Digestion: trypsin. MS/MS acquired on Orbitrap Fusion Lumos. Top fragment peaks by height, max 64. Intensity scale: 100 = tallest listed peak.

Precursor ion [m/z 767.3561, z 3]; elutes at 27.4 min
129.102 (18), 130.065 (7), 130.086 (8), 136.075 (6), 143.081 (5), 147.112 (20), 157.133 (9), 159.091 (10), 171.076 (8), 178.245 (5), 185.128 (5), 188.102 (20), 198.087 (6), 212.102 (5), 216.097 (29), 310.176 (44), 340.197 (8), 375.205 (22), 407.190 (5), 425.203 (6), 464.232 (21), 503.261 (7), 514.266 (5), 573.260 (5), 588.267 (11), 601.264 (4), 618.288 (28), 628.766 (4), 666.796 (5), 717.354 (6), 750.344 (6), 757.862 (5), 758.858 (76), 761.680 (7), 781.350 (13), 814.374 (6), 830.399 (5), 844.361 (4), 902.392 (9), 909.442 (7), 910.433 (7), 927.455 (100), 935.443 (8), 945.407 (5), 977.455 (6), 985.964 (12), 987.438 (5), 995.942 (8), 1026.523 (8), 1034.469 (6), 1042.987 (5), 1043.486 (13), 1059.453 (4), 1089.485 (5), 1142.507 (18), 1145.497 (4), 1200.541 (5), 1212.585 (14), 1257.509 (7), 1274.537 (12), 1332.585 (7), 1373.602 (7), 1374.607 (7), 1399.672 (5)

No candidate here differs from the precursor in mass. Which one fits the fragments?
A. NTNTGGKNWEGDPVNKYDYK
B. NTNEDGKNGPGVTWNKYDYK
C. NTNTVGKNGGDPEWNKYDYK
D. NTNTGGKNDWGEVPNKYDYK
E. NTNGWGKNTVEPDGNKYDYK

The answer is NTNTGGKNDWGEVPNKYDYK, option D. Per candidate, the matched b and y ions number 13 for A, 9 for B, 11 for C, 19 for D and 9 for E.

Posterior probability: 99%
Fragment matches: 129.102 is y1-H2O+; 130.086 is y1-NH3+; 136.075 is immonium Y; 147.112 is y1+; 159.091 is immonium W; 188.102 is a2+; 198.087 is b2-H2O+; 212.102 is PN internal; 216.097 is b2+; 310.176 is y2+; 340.197 is PNK internal; 407.190 is y3-H2O+; 425.203 is y3+; 464.232 is y7++; 503.261 is PNKY internal; 588.267 is y4+; 618.288 is PNKYD internal; 628.766 is b12-H2O++; 761.680 is precursor-NH3+++; 781.350 is PNKYDY internal; 814.374 is y13++; 830.399 is y6+; 902.392 is b9+; 909.442 is y7-H2O+; 910.433 is y7-NH3+; 927.455 is y7+; 935.443 is y16++; 977.455 is y17-NH3++; 985.964 is y17++; 987.438 is b18-NH3++; 995.942 is b18++; 1026.523 is y8+; 1034.469 is y18-NH3++; 1042.987 is y18++; 1145.497 is b11+; 1212.585 is y10+; 1257.509 is b12-NH3+; 1274.537 is b12+; 1373.602 is b13+; 1374.607 is b13+ isotope